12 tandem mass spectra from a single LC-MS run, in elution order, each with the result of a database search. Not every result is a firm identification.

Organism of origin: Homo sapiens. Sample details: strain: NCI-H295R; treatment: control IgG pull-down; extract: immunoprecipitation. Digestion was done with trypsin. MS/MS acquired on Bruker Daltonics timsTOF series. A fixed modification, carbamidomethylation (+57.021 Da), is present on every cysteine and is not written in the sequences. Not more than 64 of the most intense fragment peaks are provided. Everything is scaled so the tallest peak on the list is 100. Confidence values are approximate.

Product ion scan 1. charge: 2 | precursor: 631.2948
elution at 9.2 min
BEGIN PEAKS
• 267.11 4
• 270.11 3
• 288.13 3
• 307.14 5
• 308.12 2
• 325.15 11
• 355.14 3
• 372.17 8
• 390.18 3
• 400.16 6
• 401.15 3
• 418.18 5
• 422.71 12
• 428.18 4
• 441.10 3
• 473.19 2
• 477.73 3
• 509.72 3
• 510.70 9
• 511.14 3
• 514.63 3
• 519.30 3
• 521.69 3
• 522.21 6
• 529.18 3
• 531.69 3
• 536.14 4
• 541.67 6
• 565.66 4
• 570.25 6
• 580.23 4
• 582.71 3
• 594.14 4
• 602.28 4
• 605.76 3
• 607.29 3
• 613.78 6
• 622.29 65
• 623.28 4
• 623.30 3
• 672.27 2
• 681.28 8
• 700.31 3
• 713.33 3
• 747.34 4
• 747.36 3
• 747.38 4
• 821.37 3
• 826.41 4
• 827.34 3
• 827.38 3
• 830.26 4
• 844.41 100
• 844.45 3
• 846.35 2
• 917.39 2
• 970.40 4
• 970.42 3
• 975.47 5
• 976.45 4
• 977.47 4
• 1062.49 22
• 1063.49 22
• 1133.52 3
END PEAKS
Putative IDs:
* QASMPDNTAAQK	fairly high
Precursor mass error: -1.4 ppm
Observed mass: 1260.575 Da
Residues the ladder does not order: S3-M4, D6-K12
Identified fragments: 270.11 b3-NH3; 390.18 a4; 400.16 b4-H2O; 401.15 b4-NH3; 418.18 b4; 422.71 y8²⁺; 622.29 precursor-H2O²⁺; 747.36 y7; 826.41 y8-H2O; 827.34 b8-H2O; 827.38 y8-NH3; 844.41 y8; 1062.49 y10; 1063.49 y10 M+1; 1133.52 y11

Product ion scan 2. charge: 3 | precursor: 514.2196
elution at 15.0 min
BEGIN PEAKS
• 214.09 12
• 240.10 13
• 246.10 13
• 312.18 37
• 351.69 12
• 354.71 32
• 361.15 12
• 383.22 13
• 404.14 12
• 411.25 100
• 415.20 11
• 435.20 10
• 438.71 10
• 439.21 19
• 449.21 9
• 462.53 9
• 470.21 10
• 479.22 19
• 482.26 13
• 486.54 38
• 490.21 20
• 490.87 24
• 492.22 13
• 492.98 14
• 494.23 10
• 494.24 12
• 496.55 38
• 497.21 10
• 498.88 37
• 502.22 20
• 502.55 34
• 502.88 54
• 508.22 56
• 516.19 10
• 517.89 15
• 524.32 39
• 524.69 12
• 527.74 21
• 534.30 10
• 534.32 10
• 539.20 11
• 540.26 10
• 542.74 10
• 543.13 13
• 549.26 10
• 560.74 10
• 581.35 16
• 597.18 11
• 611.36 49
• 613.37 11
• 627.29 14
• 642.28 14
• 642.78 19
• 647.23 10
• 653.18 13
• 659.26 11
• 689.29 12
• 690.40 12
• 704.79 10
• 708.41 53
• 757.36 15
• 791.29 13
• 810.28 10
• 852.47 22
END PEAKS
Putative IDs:
* QEYDESGPSIVHR plus an aluminium ion in place of three protons (+23.958 Da), site not determined	fairly high
Observed mass: 1539.637 Da
Identified fragments: 240.10 b2-H2O; 312.18 y2; 354.71 y6²⁺; 383.22 y7²⁺; 404.14 b3-NH3; 411.25 y3; 494.23 y9-H2O²⁺; 508.22 precursor-H2O³⁺; 524.32 y4; 534.30 int. PSIVH; 560.74 y10²⁺; 611.36 y5; 642.28 y11²⁺; 642.78 y11²⁺ M+1; 690.40 y6-H2O; 708.41 y6; 852.47 y8

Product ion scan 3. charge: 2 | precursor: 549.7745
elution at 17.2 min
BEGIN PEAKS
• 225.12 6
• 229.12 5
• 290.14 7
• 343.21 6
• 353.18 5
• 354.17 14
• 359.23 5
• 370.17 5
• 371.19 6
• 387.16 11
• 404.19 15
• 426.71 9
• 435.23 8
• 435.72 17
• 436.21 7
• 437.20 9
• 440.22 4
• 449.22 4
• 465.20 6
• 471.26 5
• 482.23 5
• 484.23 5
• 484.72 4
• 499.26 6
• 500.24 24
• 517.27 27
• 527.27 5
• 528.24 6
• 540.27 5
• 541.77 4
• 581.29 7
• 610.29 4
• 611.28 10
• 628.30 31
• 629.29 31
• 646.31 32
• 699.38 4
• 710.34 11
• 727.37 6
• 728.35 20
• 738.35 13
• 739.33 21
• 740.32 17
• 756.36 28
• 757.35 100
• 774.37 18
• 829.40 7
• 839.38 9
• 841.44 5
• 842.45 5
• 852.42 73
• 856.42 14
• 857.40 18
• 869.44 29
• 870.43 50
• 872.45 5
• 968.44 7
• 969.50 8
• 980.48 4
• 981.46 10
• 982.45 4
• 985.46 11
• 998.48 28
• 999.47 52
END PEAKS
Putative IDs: no reliable match
Observed mass: 1097.534 Da

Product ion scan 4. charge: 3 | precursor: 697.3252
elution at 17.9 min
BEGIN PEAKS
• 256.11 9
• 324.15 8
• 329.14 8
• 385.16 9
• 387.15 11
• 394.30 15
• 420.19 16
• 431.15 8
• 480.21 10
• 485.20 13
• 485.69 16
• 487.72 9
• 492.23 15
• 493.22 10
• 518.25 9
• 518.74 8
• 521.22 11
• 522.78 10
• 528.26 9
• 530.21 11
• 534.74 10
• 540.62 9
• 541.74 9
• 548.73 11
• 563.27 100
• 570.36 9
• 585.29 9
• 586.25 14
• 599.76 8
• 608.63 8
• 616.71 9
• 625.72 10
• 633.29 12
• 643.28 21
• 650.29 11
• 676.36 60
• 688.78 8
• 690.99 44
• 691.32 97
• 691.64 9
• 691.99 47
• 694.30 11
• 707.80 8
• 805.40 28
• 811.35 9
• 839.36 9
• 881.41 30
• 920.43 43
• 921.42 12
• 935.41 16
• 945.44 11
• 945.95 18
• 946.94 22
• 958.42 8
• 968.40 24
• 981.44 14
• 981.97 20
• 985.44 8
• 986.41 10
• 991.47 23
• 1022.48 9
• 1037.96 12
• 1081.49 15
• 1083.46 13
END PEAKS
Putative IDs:
* QAQ[+0.9840]QERDELADEIANSSGK	low
* Q[+0.9840]AQQERDELADEIANSSGK	low
The site of the modification is ambiguous.
Species: Homo sapiens
Observed mass: 2088.954 Da
Identified fragments for the first candidate: 420.19 b7-H2O²⁺; 485.20 b8-NH3²⁺; 487.72 y10-NH3²⁺; 492.23 y5; 541.74 b9-NH3²⁺; 563.27 y6; 586.25 b5; 643.28 b11²⁺; 676.36 y7; 691.32 precursor-H2O³⁺; 691.64 precursor-NH3³⁺; 707.80 b12²⁺; 805.40 y8; 839.36 b7-H2O; 881.41 y16²⁺; 920.43 y9; 935.41 b17-NH3²⁺; 945.95 y17²⁺; 958.42 a8; 968.40 b8-H2O; 981.44 y18²⁺; 986.41 b8; 991.47 y10; 1081.49 b9-H2O

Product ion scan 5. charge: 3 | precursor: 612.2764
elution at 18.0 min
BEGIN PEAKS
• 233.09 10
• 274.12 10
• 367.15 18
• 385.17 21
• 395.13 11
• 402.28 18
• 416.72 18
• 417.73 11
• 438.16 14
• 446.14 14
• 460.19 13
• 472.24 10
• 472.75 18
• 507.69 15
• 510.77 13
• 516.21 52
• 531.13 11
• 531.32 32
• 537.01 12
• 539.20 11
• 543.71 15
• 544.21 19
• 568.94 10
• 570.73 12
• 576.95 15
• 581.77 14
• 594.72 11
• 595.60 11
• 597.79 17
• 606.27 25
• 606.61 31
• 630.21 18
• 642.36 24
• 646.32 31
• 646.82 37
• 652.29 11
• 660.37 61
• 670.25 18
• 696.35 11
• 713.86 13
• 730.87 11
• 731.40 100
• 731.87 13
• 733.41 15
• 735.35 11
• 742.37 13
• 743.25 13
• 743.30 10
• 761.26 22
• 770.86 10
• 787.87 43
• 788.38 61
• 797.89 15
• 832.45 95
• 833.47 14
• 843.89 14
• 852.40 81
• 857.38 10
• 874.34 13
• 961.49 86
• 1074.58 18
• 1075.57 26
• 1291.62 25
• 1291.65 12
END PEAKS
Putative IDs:
* MED[-18.0106]SVGCLETAEEVKR	low
* MEDS[-18.0106]VGCLETAEEVKR	very low
The site of the modification is ambiguous.
Species: Homo sapiens
Observed mass: 1833.807 Da
Identified fragments for the first candidate: 233.09 a2; 402.28 y3; 416.72 y7²⁺; 460.19 int. GCLE; 472.24 y8-H2O²⁺; 516.21 a5; 531.32 y4; 544.21 b5; 606.27 precursor-H2O³⁺; 606.61 precursor-NH3³⁺; 642.36 y5-H2O; 646.32 y11²⁺; 646.82 y11²⁺ M+1; 660.37 y5; 731.40 y6; 743.25 b7-H2O; 761.26 b7; 787.87 y14²⁺; 788.38 y14²⁺ M+1; 832.45 y7; 843.89 y15-NH3²⁺; 852.40 y15²⁺; 874.34 b8; 961.49 y8; 1074.58 y9; 1291.62 y11

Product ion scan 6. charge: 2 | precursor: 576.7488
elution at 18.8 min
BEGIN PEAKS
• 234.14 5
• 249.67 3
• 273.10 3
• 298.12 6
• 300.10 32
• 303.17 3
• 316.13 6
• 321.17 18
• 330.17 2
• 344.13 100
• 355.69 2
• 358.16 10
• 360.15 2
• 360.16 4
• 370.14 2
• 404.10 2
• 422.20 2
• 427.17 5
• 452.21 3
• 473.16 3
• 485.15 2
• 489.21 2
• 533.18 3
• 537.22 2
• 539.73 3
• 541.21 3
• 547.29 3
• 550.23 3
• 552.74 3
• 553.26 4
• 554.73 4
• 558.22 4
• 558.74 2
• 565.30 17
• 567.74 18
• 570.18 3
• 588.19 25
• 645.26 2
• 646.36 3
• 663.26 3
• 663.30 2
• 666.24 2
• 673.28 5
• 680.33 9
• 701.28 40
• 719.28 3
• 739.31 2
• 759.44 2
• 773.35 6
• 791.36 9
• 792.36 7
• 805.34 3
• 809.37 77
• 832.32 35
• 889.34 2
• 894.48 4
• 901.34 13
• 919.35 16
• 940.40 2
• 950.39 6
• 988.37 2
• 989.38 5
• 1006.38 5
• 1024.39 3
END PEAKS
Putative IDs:
* [+26.0157]-ADMEDLMSSK	fairly high
Precursor mass error: -0.7 ppm
Species: Homo sapiens
Observed mass: 1151.483 Da
Residues the ladder does not order: A1-D2
Identified fragments: 234.14 y2; 303.17 y3-H2O; 316.13 a3; 321.17 y3; 344.13 b3; 358.16 int. EDL; 452.21 y4; 473.16 b4; 547.29 y5-H2O; 565.30 y5; 567.74 precursor-H2O²⁺; 570.18 b5-H2O; 588.19 b5; 663.30 y6-NH3; 673.28 a6; 680.33 y6; 701.28 b6; 791.36 y7-H2O; 792.36 y7-NH3; 809.37 y7; 832.32 b7; 901.34 b8-H2O; 919.35 b8; 940.40 y8; 988.37 b9-H2O; 1006.38 b9

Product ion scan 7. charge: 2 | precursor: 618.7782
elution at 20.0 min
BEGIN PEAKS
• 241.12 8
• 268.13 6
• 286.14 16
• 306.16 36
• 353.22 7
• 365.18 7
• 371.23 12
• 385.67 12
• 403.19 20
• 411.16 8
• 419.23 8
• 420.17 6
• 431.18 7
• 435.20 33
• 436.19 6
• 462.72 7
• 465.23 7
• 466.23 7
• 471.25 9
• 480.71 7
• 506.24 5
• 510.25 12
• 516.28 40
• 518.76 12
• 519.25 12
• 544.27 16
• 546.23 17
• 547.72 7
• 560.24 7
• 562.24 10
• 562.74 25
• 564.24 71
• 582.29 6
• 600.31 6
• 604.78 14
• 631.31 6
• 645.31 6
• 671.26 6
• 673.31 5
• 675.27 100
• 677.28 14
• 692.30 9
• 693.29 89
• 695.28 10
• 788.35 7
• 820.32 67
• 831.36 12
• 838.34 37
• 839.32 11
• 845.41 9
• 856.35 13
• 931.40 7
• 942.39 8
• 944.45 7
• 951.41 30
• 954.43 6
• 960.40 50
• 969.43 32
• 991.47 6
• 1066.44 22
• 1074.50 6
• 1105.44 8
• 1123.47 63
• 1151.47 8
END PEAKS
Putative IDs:
* LGD[-18.0106]LYEEEMR	low
* LGDLYE[-18.0106]EEMR	very low
The site of the modification is ambiguous.
Observed mass: 1235.542 Da
Identified fragments for the first candidate: 268.13 b3; 306.16 y2; 420.17 y6-NH3²⁺; 435.20 y3; 516.28 a5; 544.27 b5; 546.23 y4-H2O; 562.24 y9²⁺; 564.24 y4; 673.31 b6; 675.27 y5-H2O; 693.29 y5; 838.34 y6-H2O; 839.32 y6-NH3; 856.35 y6; 931.40 b8; 951.41 y7-H2O; 969.43 y7; 1066.44 y8; 1105.44 y9-H2O; 1123.47 y9

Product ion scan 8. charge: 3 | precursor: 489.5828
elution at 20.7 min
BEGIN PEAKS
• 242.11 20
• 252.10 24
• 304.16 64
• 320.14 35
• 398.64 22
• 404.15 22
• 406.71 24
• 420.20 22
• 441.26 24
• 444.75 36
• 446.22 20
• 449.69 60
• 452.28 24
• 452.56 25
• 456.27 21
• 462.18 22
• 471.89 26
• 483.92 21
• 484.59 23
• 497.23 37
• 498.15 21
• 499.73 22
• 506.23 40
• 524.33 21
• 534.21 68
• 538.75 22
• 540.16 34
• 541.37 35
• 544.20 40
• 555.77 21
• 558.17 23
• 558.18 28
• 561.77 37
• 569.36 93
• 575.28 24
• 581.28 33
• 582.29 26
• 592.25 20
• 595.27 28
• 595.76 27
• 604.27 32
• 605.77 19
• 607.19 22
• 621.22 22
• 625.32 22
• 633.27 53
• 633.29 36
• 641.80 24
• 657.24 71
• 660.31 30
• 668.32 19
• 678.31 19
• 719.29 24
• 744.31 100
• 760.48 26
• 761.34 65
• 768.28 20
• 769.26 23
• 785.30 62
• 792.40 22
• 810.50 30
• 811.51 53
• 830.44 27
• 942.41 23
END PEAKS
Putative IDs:
* LKDVLLQVDDER and an aluminium ion in place of three protons (+23.958 Da), position not fixed by the fragments	fairly high
Species: Homo sapiens
Observed mass: 1465.727 Da
Identified fragments: 304.16 y2; 449.69 y7²⁺; 456.27 b4; 483.92 precursor-NH3³⁺; 497.23 y8-H2O²⁺; 506.23 y8²⁺; 540.16 y4-H2O; 555.77 y9²⁺; 558.17 y4; 569.36 b5; 582.29 b10²⁺; 604.27 y10-H2O²⁺; 657.24 y5; 668.32 y11-H2O²⁺; 768.28 y6-NH3; 785.30 y6; 810.50 b7

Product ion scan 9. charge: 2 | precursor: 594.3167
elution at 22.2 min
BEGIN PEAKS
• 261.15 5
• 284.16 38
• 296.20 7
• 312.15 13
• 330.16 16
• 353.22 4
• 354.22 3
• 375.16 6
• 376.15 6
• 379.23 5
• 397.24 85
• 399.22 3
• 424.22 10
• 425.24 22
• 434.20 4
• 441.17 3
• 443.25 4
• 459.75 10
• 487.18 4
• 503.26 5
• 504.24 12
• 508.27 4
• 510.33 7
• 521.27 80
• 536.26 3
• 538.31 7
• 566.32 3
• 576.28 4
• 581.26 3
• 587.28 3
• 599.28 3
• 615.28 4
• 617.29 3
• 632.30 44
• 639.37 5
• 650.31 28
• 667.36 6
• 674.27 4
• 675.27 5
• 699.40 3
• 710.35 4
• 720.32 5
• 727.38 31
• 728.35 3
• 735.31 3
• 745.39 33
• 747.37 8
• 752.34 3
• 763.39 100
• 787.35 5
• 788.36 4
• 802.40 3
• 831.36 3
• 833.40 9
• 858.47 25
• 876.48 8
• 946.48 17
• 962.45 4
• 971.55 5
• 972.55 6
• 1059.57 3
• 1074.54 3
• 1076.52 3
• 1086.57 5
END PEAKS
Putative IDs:
* TDLLLE[-18.0106]PYNK	low
Observed mass: 1186.619 Da
Identified fragments: 261.15 y2; 312.15 b3-H2O; 330.16 b3; 375.16 int. PYN; 424.22 y3; 425.24 b4-H2O; 443.25 b4; 503.26 y4-H2O; 504.24 y4-NH3; 521.27 y4; 538.31 b5-H2O; 615.28 y5-NH3; 632.30 y5; 639.37 a6; 667.36 b6; 727.38 y6-H2O; 728.35 y6-NH3; 745.39 y6; 858.47 y7; 971.55 y8; 972.55 y8 M+1; 1086.57 y9

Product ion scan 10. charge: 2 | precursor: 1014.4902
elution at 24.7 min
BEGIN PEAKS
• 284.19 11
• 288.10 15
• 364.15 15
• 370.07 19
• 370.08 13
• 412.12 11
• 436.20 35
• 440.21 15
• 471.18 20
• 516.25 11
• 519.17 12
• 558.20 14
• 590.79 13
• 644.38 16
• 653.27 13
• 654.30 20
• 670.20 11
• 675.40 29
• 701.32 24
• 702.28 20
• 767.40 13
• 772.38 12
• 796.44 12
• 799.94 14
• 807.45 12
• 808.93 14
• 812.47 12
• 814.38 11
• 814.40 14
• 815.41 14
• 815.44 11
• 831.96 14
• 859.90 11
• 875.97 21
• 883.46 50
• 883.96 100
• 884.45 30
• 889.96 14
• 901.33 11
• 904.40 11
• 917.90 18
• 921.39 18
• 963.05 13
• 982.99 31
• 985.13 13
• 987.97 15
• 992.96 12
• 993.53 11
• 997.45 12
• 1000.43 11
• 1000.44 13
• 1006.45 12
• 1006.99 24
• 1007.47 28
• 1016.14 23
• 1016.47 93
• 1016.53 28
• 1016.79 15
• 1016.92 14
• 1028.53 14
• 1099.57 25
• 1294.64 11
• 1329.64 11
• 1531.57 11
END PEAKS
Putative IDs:
* M[+15.9949]DPLNDNIATLLHQSSDK	medium
Observed mass: 2026.966 Da
Identified fragments: 436.20 y4; 701.32 y6; 702.28 b6; 814.40 y7; 815.41 y7 M+1; 883.46 y16²⁺; 883.96 y16²⁺ M+1; 1000.44 b9; 1028.53 y9; 1099.57 y10

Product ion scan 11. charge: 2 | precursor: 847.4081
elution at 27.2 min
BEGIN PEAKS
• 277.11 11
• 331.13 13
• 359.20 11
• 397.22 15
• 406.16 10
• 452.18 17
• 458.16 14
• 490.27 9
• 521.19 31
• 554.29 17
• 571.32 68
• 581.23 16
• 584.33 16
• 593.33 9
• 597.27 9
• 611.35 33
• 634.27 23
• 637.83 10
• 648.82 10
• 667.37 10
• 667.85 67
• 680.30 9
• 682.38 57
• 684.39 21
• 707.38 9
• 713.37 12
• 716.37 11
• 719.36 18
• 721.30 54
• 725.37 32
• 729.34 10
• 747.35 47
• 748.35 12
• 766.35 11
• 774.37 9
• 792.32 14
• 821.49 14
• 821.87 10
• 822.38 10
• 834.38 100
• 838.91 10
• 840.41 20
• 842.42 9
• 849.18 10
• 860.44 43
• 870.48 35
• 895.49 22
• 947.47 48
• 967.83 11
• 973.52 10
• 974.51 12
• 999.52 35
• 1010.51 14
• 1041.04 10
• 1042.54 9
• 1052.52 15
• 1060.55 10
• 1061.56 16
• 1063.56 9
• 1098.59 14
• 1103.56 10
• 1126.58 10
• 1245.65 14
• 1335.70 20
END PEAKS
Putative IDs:
* FEEDLLLLEDQN[+0.9840]SK	low
* FEEDLLLLEDQ[+0.9840]NSK	very low
The site of the modification is ambiguous.
Species: Homo sapiens
Observed mass: 1692.802 Da
Identified fragments for the first candidate: 277.11 b2; 331.13 int. QN[+0.9840]S; 406.16 b3; 521.19 b4; 634.27 b5; 719.36 a6; 721.30 y6; 729.34 b6-H2O; 747.35 b6; 834.38 y7; 838.91 precursor-NH3²⁺; 842.42 b7-H2O; 860.44 b7; 947.47 y8; 973.52 b8; 1042.54 y9-H2O; 1060.55 y9

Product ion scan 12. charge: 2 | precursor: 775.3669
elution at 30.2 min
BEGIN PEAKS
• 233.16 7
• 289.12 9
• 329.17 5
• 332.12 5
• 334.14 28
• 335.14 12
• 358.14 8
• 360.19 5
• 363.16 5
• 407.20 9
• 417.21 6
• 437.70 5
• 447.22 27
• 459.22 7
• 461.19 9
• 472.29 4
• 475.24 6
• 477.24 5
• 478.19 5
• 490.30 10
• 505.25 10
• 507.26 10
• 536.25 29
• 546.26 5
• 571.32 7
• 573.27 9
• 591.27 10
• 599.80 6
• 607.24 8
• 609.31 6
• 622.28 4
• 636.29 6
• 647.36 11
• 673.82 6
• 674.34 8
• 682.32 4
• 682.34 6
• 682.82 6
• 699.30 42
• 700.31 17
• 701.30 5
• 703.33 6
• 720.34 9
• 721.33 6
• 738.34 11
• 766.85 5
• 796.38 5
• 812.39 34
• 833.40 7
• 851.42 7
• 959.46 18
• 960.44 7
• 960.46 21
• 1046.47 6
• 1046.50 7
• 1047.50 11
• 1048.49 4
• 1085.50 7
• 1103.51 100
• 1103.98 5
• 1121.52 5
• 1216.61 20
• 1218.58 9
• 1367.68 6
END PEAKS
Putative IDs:
* DAFLGSFLYEYS[-18.0106]R	medium
* DAFLGSFLYE[-18.0106]YSR	very low
The site of the modification is ambiguous.
Species: Bos taurus
Observed mass: 1548.719 Da
Identified fragments for the first candidate: 334.14 b3; 407.20 y3; 447.22 b4; 536.25 y4; 573.27 b6-H2O; 591.27 b6; 599.80 y10-H2O²⁺; 673.82 y11-NH3²⁺; 682.34 y11²⁺; 699.30 y5; 720.34 b7-H2O; 738.34 b7; 766.85 precursor-NH3²⁺; 812.39 y6; 833.40 b8-H2O; 851.42 b8; 959.46 y7; 960.46 y7 M+1; 1046.50 y8; 1085.50 y9-H2O; 1103.51 y9; 1216.61 y10